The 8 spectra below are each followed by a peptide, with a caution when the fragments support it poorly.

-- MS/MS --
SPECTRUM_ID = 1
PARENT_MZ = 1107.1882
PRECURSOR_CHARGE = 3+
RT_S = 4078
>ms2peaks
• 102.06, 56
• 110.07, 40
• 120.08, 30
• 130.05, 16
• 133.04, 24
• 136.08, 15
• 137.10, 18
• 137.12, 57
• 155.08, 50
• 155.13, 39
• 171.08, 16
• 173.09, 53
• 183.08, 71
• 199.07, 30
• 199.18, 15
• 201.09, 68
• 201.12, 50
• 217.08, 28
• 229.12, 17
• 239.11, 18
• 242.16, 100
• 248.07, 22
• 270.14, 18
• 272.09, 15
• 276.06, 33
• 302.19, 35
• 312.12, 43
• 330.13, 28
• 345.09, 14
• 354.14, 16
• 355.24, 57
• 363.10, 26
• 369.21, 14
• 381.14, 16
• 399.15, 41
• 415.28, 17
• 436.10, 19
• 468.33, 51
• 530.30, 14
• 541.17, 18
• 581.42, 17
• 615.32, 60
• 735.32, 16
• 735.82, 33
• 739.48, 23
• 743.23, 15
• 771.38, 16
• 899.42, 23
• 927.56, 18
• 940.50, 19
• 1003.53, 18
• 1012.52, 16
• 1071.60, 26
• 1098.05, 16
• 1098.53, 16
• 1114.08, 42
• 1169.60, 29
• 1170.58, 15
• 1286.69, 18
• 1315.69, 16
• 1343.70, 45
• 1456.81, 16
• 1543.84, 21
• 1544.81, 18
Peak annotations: 102.06 = a1; 110.07 = immonium H; 120.08 = immonium F; 133.04 = immonium C(cam); 137.12 = y1-H2O; 155.13 = y1; 173.09 = a2; 183.08 = b2-H2O; 199.07 = internal-ES-H2O; 201.09 = b2; 201.12 = internal-SL; 217.08 = internal-ES; 239.11 = internal-TH; 242.16 = y2; 248.07 = internal-SC[+57.0215]; 276.06 = internal-C[+57.0215]D; 312.12 = b3-H2O; 330.13 = b3; 345.09 = internal-SC[+57.0215]D-H2O; 355.24 = y3; 363.10 = internal-SC[+57.0215]D; 399.15 = b4-H2O; 436.10 = internal-C[+57.0215]DC[+57.0215]; 468.33 = y4; 581.42 = y5; 739.48 = y7; 927.56 = y9; 1003.53 = y21-NH3++; 1071.60 = y11; 1114.08 = y23++; 1169.60 = y24-NH3++; 1286.69 = y14; 1343.70 = y15; 1456.81 = y16; 1543.84 = y17
Possible sequences: {"EAESC[+57.0215]DC[+57.0215]LQGFQLTHSLGGGTGSGMGTLLISK[+8.0142]": "likely", "EAESC[+57.0215]DC[+57.0215]LQGFQLTHSLGGGTGSGMGTLLLSK[+8.0142]": "long shot"}

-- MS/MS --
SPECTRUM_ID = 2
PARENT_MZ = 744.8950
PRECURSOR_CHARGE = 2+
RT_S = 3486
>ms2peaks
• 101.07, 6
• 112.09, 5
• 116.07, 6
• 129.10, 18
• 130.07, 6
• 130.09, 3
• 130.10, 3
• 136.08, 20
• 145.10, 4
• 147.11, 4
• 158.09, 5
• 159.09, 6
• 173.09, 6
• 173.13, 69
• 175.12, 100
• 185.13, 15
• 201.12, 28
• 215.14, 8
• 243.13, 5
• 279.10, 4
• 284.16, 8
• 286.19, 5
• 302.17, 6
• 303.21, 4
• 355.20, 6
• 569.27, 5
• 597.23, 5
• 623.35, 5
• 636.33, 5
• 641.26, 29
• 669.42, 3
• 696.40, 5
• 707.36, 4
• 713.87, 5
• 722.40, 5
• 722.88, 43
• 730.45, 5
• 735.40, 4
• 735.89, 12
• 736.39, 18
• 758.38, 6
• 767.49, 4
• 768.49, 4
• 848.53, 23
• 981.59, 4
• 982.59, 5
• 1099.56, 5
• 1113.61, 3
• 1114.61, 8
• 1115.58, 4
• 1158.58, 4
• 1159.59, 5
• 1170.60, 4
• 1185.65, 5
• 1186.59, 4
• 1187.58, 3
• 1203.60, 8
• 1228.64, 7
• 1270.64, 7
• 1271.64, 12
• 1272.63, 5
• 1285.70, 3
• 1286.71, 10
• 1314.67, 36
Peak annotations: 112.09 = immonium R-NH3; 136.08 = immonium Y; 145.10 = internal-TA-CO; 158.09 = y1-NH3; 173.09 = internal-TA; 173.13 = a2; 175.12 = y1; 185.13 = internal-AL; 201.12 = b2; 284.16 = b3-H2O; 286.19 = y2-NH3; 302.17 = b3; 303.21 = y2; 355.20 = b4-H2O; 636.33 = y11-NH3++; 641.26 = b6; 735.89 = precursor-H2O++; 736.39 = precursor-NH3++; 848.53 = y7; 1099.56 = y9-NH3; 1170.60 = y10-NH3; 1271.64 = y11-NH3; 1314.67 = b12
Possible sequences: {"TVTAMDVVYALKR with a sodium ion in place of a proton (+21.982 Da); the site is not settled": "toss-up"}

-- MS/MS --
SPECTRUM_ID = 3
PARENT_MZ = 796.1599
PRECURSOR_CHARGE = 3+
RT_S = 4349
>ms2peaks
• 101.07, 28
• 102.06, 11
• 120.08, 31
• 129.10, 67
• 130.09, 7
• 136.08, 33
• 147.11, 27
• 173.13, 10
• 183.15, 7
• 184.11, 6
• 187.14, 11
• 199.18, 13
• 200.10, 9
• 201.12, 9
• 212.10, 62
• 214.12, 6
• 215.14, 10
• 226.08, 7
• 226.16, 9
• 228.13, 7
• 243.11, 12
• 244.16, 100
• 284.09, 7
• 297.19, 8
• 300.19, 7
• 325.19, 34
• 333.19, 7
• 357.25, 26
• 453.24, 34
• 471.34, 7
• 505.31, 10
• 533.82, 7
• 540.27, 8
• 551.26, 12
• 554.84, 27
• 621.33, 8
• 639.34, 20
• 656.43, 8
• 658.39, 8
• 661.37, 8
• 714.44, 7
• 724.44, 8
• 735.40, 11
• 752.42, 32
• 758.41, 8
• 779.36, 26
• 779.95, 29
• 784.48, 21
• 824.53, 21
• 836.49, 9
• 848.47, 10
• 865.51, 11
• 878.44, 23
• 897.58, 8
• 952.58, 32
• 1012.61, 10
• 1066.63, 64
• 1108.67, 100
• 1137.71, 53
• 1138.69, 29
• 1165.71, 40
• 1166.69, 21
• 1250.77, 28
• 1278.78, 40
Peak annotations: -
Possible sequences: not identified

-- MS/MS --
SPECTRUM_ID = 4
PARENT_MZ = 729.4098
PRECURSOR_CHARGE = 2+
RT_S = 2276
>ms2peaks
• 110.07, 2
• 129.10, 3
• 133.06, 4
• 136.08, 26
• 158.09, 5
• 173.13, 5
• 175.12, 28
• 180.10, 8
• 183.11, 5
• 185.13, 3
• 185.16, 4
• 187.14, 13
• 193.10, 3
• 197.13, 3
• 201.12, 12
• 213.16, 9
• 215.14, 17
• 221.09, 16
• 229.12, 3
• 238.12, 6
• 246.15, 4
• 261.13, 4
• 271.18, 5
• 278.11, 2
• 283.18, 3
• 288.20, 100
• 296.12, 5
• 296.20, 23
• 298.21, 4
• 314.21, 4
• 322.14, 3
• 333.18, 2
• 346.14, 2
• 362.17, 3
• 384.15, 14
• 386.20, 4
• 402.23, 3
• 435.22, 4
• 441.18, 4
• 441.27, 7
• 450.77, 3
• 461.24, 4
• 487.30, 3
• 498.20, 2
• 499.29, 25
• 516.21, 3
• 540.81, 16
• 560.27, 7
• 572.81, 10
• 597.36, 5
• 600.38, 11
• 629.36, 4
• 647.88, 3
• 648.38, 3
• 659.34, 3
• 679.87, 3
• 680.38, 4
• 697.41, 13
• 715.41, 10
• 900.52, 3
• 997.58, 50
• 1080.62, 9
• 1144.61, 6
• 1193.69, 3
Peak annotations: 158.09 = y1-NH3; 173.13 = a2; 175.12 = y1; 183.11 = b2-H2O; 201.12 = b2; 246.15 = y2; 296.20 = b3-H2O; 314.21 = b3; 362.17 = internal-TIM[+15.9949]; 450.77 = y7++; 461.24 = b4; 487.30 = y4; 499.29 = y8++; 540.81 = y9-CH4SO++; 572.81 = y9++; 597.36 = y10-CH4SO++; 600.38 = y5; 629.36 = y10++; 647.88 = y11-CH4SO++; 648.38 = y11-CH4SO++ isotope; 679.87 = y11++; 697.41 = precursor-CH4SO++; 715.41 = y6; 900.52 = y7; 997.58 = y8; 1080.62 = y9-CH4SO; 1144.61 = y9; 1193.69 = y10-CH4SO
Possible sequences: {"VTIM[+15.9949]PK[+57.0215]DIQLAR": "likely"}

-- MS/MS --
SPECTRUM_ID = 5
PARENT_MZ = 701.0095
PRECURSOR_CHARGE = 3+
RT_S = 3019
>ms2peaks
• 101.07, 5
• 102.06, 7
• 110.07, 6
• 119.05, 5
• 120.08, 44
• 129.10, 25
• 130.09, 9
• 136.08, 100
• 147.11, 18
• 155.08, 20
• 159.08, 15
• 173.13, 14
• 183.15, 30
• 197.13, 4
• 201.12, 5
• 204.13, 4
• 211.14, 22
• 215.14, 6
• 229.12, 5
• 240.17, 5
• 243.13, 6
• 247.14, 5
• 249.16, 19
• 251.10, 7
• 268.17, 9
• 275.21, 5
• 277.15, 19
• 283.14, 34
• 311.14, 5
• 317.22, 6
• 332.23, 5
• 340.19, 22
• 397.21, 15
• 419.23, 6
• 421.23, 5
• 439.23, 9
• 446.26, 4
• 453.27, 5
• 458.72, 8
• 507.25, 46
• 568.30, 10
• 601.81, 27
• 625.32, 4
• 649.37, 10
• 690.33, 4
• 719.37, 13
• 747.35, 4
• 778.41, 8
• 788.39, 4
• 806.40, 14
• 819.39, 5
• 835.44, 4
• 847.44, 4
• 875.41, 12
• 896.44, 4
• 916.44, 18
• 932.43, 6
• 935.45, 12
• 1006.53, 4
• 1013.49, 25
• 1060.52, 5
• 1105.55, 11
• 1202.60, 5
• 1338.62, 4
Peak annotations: 101.07 = immonium Q; 102.06 = immonium E; 120.08 = immonium F; 129.10 = y1-H2O; 130.09 = y1-NH3; 136.08 = immonium Y; 147.11 = y1; 317.22 = y3; 340.19 = internal-PLE; 421.23 = b3-H2O; 439.23 = b3; 446.26 = y4; 453.27 = internal-PLEI; 568.30 = internal-PLEID; 649.37 = b5; 747.35 = y6; 778.41 = b6; 875.41 = y7; 932.43 = y8; 1006.53 = b8
Possible sequences: {"KFYPLEIDYGQD[+57.0215]EEAVK": "toss-up", "KFYPLEIDYGQDE[+57.0215]EAVK": "long shot"}

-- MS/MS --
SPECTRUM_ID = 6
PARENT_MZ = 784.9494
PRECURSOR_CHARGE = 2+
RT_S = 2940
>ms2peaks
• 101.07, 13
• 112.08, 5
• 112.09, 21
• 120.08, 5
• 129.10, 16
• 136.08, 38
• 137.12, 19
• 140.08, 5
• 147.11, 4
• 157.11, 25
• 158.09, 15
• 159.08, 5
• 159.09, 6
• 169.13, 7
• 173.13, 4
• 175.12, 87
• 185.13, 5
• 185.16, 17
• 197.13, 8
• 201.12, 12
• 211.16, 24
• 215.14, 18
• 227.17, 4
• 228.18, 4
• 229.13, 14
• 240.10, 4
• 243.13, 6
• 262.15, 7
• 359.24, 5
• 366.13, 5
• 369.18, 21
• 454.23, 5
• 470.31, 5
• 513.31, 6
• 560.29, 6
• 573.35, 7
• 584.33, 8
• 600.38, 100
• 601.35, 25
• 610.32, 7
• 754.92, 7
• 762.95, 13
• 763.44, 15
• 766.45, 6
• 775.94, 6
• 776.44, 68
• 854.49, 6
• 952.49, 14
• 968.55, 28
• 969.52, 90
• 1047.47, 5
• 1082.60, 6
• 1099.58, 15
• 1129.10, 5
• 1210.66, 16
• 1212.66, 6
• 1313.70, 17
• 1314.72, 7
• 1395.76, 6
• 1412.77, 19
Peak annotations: 101.07 = immonium Q; 112.09 = immonium R-NH3; 157.11 = y1-H2O; 158.09 = y1-NH3; 173.13 = internal-VT-CO; 175.12 = y1; 185.13 = internal-LA; 197.13 = internal-TI-H2O; 201.12 = internal-VT; 215.14 = internal-TI; 228.18 = a2; 229.13 = y2-NH3; 359.24 = y3; 369.18 = internal-PK[+27.9949]D; 470.31 = b4; 573.35 = a5; 600.38 = y5; 601.35 = b5; 775.94 = precursor-H2O++; 776.44 = precursor-NH3++; 854.49 = b7; 952.49 = b8-NH3; 968.55 = y8; 969.52 = b8; 1082.60 = b9; 1099.58 = y9; 1210.66 = b10; 1212.66 = y10; 1313.70 = y11; 1395.76 = y12-NH3; 1412.77 = y12
Possible sequences: {"RVTIMPK[+27.9949]DIQLAR": "very likely"}

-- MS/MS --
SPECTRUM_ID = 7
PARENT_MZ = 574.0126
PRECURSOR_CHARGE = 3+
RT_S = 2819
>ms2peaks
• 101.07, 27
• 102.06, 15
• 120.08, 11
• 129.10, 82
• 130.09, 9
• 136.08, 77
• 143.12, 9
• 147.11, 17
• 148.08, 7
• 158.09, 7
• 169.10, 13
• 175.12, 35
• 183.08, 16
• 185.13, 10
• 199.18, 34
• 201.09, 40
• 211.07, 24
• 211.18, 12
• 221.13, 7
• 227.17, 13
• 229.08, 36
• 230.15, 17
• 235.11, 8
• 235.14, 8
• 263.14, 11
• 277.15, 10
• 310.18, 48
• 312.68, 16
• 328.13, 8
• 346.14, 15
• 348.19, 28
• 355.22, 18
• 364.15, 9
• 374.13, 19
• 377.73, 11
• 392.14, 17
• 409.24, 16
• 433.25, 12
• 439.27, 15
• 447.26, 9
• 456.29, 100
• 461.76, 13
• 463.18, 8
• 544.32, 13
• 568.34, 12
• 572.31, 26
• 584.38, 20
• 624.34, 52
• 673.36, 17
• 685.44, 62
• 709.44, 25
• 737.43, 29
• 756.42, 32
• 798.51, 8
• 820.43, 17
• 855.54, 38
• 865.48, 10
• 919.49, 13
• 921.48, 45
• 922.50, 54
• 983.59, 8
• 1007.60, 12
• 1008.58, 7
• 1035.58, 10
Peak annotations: 101.07 = immonium Q; 158.09 = y1-NH3; 175.12 = y1; 211.18 = a2; 312.68 = b5++; 433.25 = b7++; 439.27 = y4-NH3; 456.29 = y4; 461.76 = b8++; 568.34 = precursor-NH3+++; 584.38 = y5; 624.34 = b5; 685.44 = y6; 709.44 = a6; 737.43 = b6; 798.51 = y7; 855.54 = y8; 865.48 = b7; 922.50 = b8; 983.59 = y9
Possible sequences: {"[+26.0157]-VLRDNIQGITKPAIR": "likely"}

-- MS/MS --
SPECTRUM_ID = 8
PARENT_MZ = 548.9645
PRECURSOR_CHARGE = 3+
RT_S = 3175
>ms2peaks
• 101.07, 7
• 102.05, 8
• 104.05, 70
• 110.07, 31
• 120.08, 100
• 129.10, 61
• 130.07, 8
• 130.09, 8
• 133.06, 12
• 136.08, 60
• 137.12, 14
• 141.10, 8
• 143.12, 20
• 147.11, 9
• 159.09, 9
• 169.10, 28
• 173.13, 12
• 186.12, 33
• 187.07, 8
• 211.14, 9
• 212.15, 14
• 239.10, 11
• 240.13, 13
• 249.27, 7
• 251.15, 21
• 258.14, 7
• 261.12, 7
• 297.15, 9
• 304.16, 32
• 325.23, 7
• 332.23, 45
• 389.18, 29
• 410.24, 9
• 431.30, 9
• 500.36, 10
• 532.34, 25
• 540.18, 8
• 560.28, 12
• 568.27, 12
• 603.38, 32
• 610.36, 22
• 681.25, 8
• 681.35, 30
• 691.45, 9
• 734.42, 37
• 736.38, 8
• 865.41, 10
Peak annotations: 104.05 = immonium M; 129.10 = y1-H2O; 130.09 = y1-NH3; 147.11 = y1; 211.14 = b2; 240.13 = internal-PAA; 297.15 = internal-PAAG; 332.23 = y2; 410.24 = b5; 431.30 = y3; 532.34 = y4; 560.28 = y10-NH3++; 603.38 = y5; 681.35 = b8; 734.42 = y6
Possible sequences: {"LPAAGVGDMVMATVK[+57.0215]K": "very likely"}

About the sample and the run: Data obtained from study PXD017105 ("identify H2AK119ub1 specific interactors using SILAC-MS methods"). This sample is of Homo sapiens origin. Sample details: strain: HEK293T; material: nuclear extract pull-down; extract: mononucleosome pull-down, in-gel digest; bait: H2AK119ub1 mononucleosome and unmodified H2A mononucleosome mixed. The peptides result from digestion with trypsin. MS/MS on Q Exactive, fragmentation by HCD.